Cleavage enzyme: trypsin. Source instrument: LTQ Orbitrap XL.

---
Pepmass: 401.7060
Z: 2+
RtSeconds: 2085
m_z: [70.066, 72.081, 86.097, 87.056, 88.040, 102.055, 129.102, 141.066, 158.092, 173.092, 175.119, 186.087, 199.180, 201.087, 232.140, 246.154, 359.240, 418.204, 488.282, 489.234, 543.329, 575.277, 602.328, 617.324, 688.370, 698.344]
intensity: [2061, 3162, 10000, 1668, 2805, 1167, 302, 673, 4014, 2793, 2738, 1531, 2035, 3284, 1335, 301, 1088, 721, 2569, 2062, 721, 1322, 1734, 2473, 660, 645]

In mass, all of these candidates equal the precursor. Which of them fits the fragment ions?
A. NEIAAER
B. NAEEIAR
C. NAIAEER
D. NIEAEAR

Candidate B: NAEEIAR. Totals of matched b and y ions: 2 for A, 6 for B, 4 for C and 4 for D.

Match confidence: 0.98
Matched peaks:
86.097: immonium L/I
87.056: a1
102.055: immonium E
158.092: a2
173.092: AE-28 internal
175.119: y1
186.087: b2
201.087: AE internal
246.154: y2
359.240: y3
488.282: y4
617.324: y5